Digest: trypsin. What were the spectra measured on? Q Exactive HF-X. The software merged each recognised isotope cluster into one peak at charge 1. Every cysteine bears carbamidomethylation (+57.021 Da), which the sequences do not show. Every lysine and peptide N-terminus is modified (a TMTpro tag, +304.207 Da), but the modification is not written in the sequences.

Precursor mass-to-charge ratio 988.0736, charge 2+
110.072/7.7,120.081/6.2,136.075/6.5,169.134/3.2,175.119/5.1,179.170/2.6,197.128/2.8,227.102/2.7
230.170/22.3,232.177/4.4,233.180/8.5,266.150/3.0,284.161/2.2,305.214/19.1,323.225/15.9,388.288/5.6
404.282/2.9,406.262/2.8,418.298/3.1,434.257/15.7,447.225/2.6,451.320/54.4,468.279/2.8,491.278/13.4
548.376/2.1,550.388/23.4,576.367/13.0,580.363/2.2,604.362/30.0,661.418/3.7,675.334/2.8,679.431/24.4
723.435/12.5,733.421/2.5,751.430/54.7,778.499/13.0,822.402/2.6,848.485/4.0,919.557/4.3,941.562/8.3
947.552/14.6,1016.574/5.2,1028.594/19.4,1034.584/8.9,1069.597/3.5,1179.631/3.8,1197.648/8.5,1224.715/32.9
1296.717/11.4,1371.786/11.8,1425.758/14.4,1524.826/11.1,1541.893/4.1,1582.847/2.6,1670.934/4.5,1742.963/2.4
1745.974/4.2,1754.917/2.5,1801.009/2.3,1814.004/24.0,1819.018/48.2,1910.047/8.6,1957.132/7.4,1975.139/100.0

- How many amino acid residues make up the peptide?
  The peptide is 12 residues long.

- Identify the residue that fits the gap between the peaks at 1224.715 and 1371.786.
  The gap amounts to 147.071; the matching residue is phenylalanine (F) at residue mass 147.068.

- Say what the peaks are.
  1975.139: prec | 751.430: b4 | 451.320: y1 | 1224.715: y8 | 604.362: b3 | 679.431: y3 | 550.388: y2 | 1028.594: y6 | 305.214: cleaved tag | 434.257: b1 | 947.552: b6 | 1425.758: b10 | 491.278: b2 | 778.499: y4 | 576.367: a3 | 723.435: a4 | 1371.786: y9 | 1296.717: b9 | 1524.826: b11 | 1034.584: b7 | 1197.648: b8 | 941.562: y5 | 136.075: imm Y | 120.081: imm F | 1016.574: b7-H2O | 919.557: a6 | 1541.893: y11 | 848.485: b5 | 1179.631: b8-H2O | 661.418: y3-H2O | 169.134: int PV-CO | 266.150: int PVS-H2O | 406.262: a1 | 675.334: int PVSYVE | 197.128: int PV | 447.225: int PVSY | 733.421: b4-H2O | 284.161: int PVS

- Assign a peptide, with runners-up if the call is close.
  Q(+0.98)GIFPVSYVEVK 0.99

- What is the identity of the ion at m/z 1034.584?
  The peak at m/z 1034.584 comes from b7, that is, the first 7 residues (QGIFPVS), charge 1+.

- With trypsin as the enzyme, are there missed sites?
  Missed sites: 0.